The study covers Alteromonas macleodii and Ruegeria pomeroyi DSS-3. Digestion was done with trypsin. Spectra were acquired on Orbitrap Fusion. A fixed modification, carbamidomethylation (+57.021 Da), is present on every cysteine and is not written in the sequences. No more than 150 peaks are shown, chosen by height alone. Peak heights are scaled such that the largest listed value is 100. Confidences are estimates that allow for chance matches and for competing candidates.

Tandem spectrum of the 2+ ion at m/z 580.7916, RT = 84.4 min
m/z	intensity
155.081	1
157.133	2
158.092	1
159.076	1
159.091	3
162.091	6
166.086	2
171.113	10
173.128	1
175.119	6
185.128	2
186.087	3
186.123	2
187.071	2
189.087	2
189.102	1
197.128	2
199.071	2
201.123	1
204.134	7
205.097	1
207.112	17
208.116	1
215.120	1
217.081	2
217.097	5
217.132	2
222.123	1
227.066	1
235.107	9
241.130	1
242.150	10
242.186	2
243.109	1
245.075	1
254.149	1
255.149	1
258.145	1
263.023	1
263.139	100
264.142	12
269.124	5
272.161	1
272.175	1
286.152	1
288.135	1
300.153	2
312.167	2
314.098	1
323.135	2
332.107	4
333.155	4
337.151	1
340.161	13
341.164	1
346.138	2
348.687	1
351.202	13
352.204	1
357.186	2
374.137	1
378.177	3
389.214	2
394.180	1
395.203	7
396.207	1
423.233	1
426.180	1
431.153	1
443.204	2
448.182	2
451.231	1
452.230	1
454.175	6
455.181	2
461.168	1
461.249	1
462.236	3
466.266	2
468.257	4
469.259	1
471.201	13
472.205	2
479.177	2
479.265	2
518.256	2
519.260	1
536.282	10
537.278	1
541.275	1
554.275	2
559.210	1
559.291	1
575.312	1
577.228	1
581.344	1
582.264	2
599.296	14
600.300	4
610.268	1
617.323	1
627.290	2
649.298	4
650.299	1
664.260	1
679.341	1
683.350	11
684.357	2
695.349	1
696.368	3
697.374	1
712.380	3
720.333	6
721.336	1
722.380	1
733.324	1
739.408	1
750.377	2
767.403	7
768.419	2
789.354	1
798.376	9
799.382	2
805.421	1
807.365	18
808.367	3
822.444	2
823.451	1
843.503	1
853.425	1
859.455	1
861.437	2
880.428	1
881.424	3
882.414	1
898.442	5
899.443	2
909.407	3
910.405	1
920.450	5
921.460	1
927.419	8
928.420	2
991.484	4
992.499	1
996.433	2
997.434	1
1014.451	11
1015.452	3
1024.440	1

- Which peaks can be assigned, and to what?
  y1+ +F (166.086) | y2+ +P (263.139) | y3+ +M (394.180) | y7+ (733.324) | y8+ +K (861.437) | b2+ +AD (187.071) | b3+ +I (300.153) | b7+ (696.368) | b7++ (348.687) | b8+ +A (767.403) | b9+ +M (898.442) | b5-H2O++ (254.149) | b7-NH3+ (679.341) | b8-NH3+ (750.377) | b9-H2O+ (880.428) | b9-NH3+ (881.424) | a2+ (159.076) | a3+ (272.161) | a8+ (739.408) | int(GNA) (243.109) | int(PGN) (269.124) | int(PGNA) (340.161) | int(PGNAM) (471.201) | y2+ isotope (264.142) | int(PGNA) isotope (341.164) | int(PGNAM) isotope (472.205) | b7+ isotope (697.374) | b9+ isotope (899.443)

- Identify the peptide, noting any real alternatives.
  ADIKPGNAMPF (0.99)

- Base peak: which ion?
  For m/z 263.139, the assignment is y2+: the last 2 residues (PF), charge 1+.

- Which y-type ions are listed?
  y1, y2, y3, y7 and y8.

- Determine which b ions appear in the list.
  b2, b3, b7, b8 and b9.

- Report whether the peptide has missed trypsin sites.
  None.